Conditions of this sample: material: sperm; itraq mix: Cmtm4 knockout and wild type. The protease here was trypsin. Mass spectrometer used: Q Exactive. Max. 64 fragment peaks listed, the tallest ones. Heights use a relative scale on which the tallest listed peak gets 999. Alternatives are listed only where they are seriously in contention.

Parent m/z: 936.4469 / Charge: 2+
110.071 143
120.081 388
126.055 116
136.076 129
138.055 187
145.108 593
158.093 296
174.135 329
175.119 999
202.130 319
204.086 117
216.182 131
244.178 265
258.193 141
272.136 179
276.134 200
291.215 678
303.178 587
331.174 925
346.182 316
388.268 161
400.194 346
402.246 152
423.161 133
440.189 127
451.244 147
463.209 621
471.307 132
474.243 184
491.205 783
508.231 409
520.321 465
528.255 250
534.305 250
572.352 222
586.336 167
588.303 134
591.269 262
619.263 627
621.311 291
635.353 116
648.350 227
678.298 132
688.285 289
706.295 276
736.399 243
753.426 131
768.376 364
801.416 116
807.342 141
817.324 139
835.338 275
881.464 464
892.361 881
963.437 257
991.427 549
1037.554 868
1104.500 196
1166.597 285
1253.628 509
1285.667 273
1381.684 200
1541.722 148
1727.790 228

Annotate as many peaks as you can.
175.119,y1
346.182,y3
474.243,y4
621.311,y5
768.376,y6
881.464,y7
1037.554,y9
1166.597,y10
1253.628,y11
1381.684,y12
1541.722,y13
202.130,b1
331.174,b2
491.205,b3
619.263,b4
706.295,b5
835.338,b6
892.361,b7
991.427,b8
158.093,y1-NH3
272.136,y2-NH3
688.285,b5-H2O
817.324,b6-H2O
174.135,a1
303.178,a2
463.209,a3
591.269,a4
678.298,a5
807.342,a6
963.437,a8
276.134,int(FQ)
120.081,imm F
145.108,cleaved tag

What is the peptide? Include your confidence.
{"[iTRAQ4plex]-GEC[Carbamidomethyl]QSEGVLFFQGNR": "firm"}

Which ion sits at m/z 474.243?
The m/z 474.243 peak is y4, meaning the last 4 residues (QGNR), charge 1+.

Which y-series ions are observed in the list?
y1, y3, y4, y5, y6, y7, y9, y10, y11, y12 and y13.

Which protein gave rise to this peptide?
Hemopexin (Hpx, Q91X72), residues 151 to 165; number of other genes with the same peptide: 1.